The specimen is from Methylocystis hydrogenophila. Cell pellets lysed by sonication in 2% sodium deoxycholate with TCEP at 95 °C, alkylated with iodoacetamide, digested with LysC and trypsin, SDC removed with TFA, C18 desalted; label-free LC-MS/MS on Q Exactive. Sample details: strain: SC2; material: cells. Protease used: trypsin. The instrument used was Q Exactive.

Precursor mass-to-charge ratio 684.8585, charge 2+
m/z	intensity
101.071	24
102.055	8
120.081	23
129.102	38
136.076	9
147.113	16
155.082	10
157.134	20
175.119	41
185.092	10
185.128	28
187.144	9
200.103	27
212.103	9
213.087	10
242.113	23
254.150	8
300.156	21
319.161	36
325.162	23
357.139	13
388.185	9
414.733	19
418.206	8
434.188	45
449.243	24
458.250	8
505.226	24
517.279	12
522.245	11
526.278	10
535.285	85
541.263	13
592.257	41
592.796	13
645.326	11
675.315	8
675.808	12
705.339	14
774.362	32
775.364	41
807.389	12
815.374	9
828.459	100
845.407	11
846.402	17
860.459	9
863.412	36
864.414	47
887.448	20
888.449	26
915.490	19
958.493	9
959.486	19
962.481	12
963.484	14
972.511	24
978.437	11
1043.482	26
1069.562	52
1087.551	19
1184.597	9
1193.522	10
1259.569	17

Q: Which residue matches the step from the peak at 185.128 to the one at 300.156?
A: The separation is 115.028, consistent with aspartate (D) at residue mass 115.027.

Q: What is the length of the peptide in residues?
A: Residue count: 13.

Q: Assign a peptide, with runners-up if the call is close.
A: LADPGSPTLVQDR
Probability correct: 99%

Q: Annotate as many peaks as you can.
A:
  175.119 y1
  418.206 y3
  517.279 y4
  828.459 y7
  414.733 y7(2+)
  915.490 y8
  458.250 y8(2+)
  972.511 y9
  1069.562 y10
  535.285 y10(2+)
  1184.597 y11
  592.796 y11(2+)
  185.128 b2
  300.156 b3
  541.263 b6
  449.243 y8-H2O(2+)
  526.278 y10-H2O(2+)
  157.134 a2
  242.113 internal PGS
  357.139 internal DPGS
  101.071 imm. Q

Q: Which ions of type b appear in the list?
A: b2, b3 and b6.

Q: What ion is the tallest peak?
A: Ion y7 is the peak at m/z 828.459: the last 7 residues (PTLVQDR), charge 1+.

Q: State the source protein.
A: Beta sliding clamp (F7D13_08615, A0ABX6EIX3, Methylocystis rosea), residues 346 to 358; the same sequence is also encoded elsewhere (other genes: 1).

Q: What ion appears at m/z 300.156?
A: Peak m/z 300.156 -> b3: the first 3 residues (LAD), charge 1+.